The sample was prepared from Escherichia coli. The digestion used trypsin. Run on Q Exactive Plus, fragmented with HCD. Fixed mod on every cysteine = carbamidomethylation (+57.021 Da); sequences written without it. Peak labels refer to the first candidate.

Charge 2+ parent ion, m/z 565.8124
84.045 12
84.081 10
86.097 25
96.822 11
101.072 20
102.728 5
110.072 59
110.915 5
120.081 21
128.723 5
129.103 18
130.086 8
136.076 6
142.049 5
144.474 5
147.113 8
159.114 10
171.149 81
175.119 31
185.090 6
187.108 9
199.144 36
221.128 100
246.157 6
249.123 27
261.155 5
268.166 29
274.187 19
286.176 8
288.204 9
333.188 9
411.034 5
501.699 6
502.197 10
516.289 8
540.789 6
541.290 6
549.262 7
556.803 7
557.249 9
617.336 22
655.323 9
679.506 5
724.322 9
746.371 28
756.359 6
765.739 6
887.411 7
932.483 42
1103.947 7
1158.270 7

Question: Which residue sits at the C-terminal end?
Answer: Arginine (R)

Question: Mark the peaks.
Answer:
171.149  a2
932.483  y9
199.144  b2
175.119  y1
268.166  b3-H2O
746.371  y7
617.336  y6
101.072  Imm-Q
84.045  Imm-E-H2O
516.289  y5
286.176  b3
556.803  prec-H2O(2+)
246.157  y2

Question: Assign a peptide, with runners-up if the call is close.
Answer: VVSVETAQAAR
Certainty: 0.99

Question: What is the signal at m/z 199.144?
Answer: The peak at m/z 199.144 is b2: the first 2 residues (VV), charge 1+.

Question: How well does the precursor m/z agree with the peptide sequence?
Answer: From the calculated m/z, 565.8118, an error of +1.0 ppm follows.

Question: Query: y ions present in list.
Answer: y1, y2, y5, y6, y7 and y9.

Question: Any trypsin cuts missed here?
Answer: No missed sites.